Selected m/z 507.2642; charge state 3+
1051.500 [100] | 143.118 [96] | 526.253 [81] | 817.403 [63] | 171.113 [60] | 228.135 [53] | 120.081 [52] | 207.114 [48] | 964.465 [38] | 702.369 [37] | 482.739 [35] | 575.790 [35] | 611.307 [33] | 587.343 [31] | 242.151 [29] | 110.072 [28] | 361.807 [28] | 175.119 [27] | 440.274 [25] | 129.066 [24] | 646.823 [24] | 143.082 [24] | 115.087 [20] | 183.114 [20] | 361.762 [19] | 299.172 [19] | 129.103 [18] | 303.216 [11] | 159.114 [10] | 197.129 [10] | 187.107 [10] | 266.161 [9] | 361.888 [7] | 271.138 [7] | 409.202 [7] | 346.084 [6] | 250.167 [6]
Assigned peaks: {"110.07": "H immonium", "115.09": "int. AA-28", "120.08": "F immonium", "129.07": "b(2)", "143.08": "int. AA", "143.12": "int. AV-28", "159.11": "int. VS-28", "171.11": "int. AV", "175.12": "y(1)", "187.11": "int. VS", "228.14": "b(3)", "242.15": "int. AVA", "266.16": "int. HK", "299.17": "b(4)", "303.22": "y(2)", "409.20": "y(6)^2", "440.27": "y(3)", "482.74": "y(7)^2", "526.25": "y(8)^2", "575.79": "y(9)^2", "587.34": "y(4)", "611.31": "y(10)^2", "646.82": "y(11)^2", "702.37": "y(5)", "817.40": "y(6)", "964.47": "y(7)", "1051.50": "y(8)"}
Match: GAVAAVSFDDFHKR (0.99)
Mods: none | Elemental formula: C68H102N20O20 | Error: +8.4 ppm | Share of listed intensity explained: 85% | Bonds covered: 12 of 13 | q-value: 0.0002 | Protein match: Major vault protein alpha (mvpA, P34118) | Organism: Dictyostelium discoideum | Neutral mass: 1518.771 Da | Residues the ladder does not order: G1-A2

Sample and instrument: The sample was sourced from Dictyostelium discoideum. The proteins were cleaved with trypsin. Acquisition: HCD on Q Exactive.